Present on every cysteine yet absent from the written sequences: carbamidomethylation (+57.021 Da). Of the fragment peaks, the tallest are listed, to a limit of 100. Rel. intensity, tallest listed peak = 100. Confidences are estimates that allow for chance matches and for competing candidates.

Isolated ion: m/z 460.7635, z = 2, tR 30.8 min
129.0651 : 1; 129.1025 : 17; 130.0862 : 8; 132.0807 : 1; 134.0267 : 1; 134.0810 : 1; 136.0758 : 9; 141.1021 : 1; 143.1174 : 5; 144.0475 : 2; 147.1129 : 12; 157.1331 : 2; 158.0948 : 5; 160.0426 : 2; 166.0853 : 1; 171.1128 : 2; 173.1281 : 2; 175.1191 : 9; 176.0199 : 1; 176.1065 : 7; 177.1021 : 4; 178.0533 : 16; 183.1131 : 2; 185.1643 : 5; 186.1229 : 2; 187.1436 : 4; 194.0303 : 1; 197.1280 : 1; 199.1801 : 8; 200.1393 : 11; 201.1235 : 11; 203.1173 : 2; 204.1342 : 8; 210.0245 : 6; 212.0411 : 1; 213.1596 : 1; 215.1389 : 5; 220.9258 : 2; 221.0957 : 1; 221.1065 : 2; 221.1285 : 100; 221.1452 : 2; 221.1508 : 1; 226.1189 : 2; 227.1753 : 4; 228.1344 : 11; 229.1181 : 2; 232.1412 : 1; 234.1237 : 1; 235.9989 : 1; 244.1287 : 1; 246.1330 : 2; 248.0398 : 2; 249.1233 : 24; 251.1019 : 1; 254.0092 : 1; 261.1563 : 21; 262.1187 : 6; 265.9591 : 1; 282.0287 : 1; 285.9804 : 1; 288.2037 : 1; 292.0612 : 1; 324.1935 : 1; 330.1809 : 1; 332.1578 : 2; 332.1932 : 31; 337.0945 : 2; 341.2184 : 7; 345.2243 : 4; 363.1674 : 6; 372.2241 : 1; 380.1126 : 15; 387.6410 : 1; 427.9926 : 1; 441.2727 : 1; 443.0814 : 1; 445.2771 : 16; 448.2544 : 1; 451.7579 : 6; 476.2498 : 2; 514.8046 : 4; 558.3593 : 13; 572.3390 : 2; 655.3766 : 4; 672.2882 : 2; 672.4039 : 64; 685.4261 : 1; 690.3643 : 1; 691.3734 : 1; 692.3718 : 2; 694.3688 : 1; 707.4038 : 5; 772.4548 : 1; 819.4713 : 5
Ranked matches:
* TFNLIAGGK, 99%
Elemental formula: C42H69N11O12
Monoisotopic mass: 919.5127 Da
Precursor mass error: -0.3 ppm
Explained intensity: 68%
Cleavages seen: 8 of 8
From protein: cAMP-inducible prespore protein D7 (D7, P54682)
Position in protein: 324-332
Species: Dictyostelium discoideum
Order not shown by the fragments: none
Peak annotations: 147.1129 y1+, 204.1342 y2+, 261.1563 y3+, 332.1932 y4+, 445.2771 y5+, 558.3593 y6+, 672.4039 y7+, 819.4713 y8+, 249.1233 b2+, 363.1674 b3+, 476.2498 b4+, 129.1025 y1-H2O+, 130.0862 y1-NH3+, 186.1229 y2-H2O+, 244.1287 y3-NH3+, 655.3766 y7-NH3+, 221.1285 a2+, 448.2544 a4+, 451.7579 p-H2O++, 129.0651 int. AG, 199.1801 int. LI-CO, 200.1393 int. NL-CO, 227.1753 int. LI, 228.1344 int. NL, 234.1237 int. FN-CO, 262.1187 int. FN, 341.2184 int. NLI

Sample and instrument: organism=Dictyostelium discoideum. The sample: strain: AX3; genotype: wild type; treatment: immunoprecipitation with anti-O-Ser-fucose antibody; extract: anti-FOS immunoprecipitate. Digestion: trypsin. Instrument: Q Exactive Plus, HCD.